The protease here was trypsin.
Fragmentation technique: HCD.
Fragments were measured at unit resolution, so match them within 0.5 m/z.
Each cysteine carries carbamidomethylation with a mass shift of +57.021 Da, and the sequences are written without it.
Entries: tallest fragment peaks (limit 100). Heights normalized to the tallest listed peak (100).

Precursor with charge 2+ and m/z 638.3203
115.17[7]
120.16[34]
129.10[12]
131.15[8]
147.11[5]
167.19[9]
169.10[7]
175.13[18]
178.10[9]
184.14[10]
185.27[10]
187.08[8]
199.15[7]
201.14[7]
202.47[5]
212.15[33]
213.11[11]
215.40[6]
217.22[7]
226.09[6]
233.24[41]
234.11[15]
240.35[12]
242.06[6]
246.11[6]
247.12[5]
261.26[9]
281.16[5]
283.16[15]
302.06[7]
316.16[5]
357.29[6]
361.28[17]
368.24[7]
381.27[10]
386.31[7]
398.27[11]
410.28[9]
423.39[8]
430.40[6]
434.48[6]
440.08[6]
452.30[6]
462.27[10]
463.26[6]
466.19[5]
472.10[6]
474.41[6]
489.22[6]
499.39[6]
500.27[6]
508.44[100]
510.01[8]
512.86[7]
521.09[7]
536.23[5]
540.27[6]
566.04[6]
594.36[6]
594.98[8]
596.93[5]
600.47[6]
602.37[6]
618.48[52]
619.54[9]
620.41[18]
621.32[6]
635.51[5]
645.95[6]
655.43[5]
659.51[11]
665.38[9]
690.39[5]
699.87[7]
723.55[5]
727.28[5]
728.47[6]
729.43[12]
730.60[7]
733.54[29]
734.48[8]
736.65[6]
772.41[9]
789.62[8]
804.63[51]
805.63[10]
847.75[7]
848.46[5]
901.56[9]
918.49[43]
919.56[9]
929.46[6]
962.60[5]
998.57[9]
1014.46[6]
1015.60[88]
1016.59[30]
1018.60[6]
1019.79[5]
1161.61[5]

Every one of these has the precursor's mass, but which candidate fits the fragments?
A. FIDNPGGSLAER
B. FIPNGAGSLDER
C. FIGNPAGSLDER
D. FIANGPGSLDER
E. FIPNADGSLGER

E - FIPNADGSLGER. b and y ion matches: 5 for A, 9 for B, 6 for C, 6 for D and 11 for E.

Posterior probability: 0.99
Annotated peaks:
175.13 → y_1
233.24 → a_2
261.26 → b_2
361.28 → y_3
474.41 → y_4
508.44 → y_10++
600.47 → y_6-H2O
618.48 → y_6
619.54 → y_6 iso1
733.54 → y_7
734.48 → y_7 iso1
804.63 → y_8
805.63 → y_8 iso1
901.56 → y_9-NH3
918.49 → y_9
919.56 → y_9 iso1
998.57 → y_10-NH3
1015.60 → y_10
1016.59 → y_10 iso1